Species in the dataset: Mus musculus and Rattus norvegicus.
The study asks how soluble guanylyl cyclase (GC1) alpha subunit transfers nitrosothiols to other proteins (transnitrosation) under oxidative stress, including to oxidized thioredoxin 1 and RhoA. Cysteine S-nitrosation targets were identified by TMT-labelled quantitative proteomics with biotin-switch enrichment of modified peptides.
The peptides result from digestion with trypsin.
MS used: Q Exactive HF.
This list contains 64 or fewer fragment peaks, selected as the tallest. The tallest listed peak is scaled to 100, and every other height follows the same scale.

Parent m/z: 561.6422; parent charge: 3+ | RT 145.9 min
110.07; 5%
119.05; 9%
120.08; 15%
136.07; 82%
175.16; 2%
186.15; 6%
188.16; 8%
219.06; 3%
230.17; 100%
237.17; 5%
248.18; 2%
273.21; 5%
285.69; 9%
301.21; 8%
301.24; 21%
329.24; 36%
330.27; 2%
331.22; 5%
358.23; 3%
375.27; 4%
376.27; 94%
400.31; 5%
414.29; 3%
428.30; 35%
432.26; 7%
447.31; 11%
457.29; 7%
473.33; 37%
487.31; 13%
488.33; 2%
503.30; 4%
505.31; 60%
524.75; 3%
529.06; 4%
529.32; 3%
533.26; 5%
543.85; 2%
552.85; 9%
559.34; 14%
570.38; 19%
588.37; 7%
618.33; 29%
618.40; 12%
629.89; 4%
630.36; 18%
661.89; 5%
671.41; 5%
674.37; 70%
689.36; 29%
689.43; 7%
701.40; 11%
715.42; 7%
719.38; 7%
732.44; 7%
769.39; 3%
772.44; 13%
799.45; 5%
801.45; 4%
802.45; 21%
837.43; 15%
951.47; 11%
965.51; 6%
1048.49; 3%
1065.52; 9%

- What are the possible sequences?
  (tmt)-VVMDYNNLEK(tmt)
Probability: 0.99

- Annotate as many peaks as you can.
  136.07: immonium Y; 230.17: whole tag; 301.24: a1; 329.24: b1; 376.27: y1; 400.31: a2; 428.30: b2; 487.31: y2-H2O; 505.31: y2; 559.34: b3; 618.40: y3; 674.37: b4; 715.42: y4-NH3; 732.44: y4; 837.43: b5; 951.47: b6; 1048.49: b7-NH3; 1065.52: b7

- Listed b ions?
  b1, b2, b3, b4, b5, b6 and b7.

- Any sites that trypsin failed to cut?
  Zero missed sites.

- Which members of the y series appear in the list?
  y1, y2, y3 and y4.

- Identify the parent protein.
  Purine nucleoside phosphorylase (Pnp, P85973, Rattus norvegicus), residues 245 to 254.